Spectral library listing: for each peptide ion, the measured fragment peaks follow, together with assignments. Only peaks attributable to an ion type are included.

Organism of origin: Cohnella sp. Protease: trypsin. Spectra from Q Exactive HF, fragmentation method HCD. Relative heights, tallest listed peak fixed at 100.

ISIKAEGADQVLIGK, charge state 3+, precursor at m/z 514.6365
101.072	17	immonium Q
102.055	9	immonium E
129.103	100	y1-H2O
130.087	19	y1-NH3
147.113	32	y1
173.129	45	a2
183.113	8	b2-H2O
186.124	17	y2-H2O
201.123	32	b2
204.135	74	y2
317.219	36	y3
430.302	37	y4
529.368	25	y5
614.848	31	y12^2+
640.406	15	y6-NH3
642.381	8	b6
671.392	14	y13^2+
714.908	27	y14^2+
885.472	11	b9
1013.529	13	b10
1029.556	9	y10
1100.597	18	y11
Certainty: confident, 99%

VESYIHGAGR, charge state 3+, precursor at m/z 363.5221
102.055	18	immonium E
110.072	64	immonium H
136.076	50	immonium Y
175.119	59	y1
201.124	46	a2
229.118	11	b2
249.133	100	y5^2+
305.676	14	y6^2+
360.199	89	y4
387.208	16	y7^2+
430.722	30	y8^2+
486.240	25	y9-H2O^2+
495.246	19	y9^2+
497.259	88	y5
610.340	25	y6
773.414	13	y7
Certainty: confident, 99%

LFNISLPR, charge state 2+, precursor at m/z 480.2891
120.081	55	immonium F
175.119	5	y1
228.135	4	y4-NH3^2+
233.165	66	a2
255.145	9	y2-NH3
261.160	22	b2
262.119	11	int. FN
272.174	13	y2
375.203	18	b3
385.258	7	y3
472.288	58	y4
585.372	24	y5
682.390	7	y6-NH3
699.415	100	y6
829.452	6	y7-NH3
846.477	16	y7
Certainty: confident, 99%